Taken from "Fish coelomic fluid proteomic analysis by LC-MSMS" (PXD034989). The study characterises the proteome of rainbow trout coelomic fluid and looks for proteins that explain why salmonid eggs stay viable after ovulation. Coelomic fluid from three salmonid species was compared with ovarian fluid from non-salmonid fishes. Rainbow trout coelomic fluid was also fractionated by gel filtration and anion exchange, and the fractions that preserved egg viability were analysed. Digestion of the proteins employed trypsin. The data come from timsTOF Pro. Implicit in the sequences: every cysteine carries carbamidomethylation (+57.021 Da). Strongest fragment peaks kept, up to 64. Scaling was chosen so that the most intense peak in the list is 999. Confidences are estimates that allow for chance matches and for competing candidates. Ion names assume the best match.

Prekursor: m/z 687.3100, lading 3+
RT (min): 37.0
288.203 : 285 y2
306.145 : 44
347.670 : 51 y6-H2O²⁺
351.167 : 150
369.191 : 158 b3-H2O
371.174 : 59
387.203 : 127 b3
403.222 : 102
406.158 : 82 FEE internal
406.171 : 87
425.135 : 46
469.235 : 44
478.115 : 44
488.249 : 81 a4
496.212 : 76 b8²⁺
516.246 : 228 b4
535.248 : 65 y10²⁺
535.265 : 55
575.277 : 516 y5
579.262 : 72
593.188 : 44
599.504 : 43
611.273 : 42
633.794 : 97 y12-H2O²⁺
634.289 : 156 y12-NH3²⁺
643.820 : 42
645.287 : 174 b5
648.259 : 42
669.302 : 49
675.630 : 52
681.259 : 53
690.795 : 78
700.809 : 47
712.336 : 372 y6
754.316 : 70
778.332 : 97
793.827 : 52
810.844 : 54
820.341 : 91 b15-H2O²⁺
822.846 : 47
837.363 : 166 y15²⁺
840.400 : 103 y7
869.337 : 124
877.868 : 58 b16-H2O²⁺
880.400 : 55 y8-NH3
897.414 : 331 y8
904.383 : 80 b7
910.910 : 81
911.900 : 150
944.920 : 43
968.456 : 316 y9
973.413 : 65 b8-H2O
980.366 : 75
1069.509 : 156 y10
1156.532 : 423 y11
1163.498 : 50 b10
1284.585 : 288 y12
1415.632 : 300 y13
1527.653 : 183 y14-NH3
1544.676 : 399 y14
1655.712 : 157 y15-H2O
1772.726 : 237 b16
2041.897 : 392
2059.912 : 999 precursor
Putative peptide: (pyro)-QKFEEMQSTAGQHGDDLR
Reliability: 99%
Elemental formula: C85H130N26O32S; Calculated monoisotopic mass: 2058.9065 Da; Error: +0.8 ppm; Matched intensity: 74%; Bonds covered: 12 of 17; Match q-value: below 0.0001; Residues the ladder does not order: Q1-F3, G14-D16, L17-R18